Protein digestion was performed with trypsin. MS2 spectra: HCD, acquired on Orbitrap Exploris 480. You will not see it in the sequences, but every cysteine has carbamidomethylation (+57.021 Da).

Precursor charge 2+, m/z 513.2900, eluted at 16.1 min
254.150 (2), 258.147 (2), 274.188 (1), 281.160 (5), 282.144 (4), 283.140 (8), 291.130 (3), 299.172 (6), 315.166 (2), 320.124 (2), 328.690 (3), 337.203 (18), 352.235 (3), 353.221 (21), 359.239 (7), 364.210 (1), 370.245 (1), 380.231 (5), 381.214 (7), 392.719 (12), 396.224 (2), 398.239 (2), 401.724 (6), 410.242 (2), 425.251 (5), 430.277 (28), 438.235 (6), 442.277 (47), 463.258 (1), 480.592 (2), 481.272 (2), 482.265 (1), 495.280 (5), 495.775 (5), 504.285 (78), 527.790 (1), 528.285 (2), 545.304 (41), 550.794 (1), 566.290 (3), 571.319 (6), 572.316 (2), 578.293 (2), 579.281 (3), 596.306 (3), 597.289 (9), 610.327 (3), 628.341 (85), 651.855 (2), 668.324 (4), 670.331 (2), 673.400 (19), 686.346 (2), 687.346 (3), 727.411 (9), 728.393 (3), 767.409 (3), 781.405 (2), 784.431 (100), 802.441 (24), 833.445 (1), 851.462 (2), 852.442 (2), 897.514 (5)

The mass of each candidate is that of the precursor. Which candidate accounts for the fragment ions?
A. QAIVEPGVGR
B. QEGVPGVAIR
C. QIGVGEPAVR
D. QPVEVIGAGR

Answer: C (QIGVGEPAVR). b and y ion matches: 2 for A, 3 for B, 12 for C and 2 for D.

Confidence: 99%
Fragment ions:
274.188: y2
281.160: b3-H2O
282.144: b3-NH3
299.172: b3
364.210: y7^2
370.245: a4
380.231: b4-H2O
381.214: b4-NH3
392.719: y8^2
398.239: b4
425.251: y4-NH3
438.235: b5-NH3
442.277: y4
504.285: prec-H2O^2
566.290: b6-H2O
571.319: y5
610.327: y6-H2O
628.341: y6
727.411: y7
767.409: y8-NH3
784.431: y8
833.445: b9-H2O
851.462: b9
897.514: y9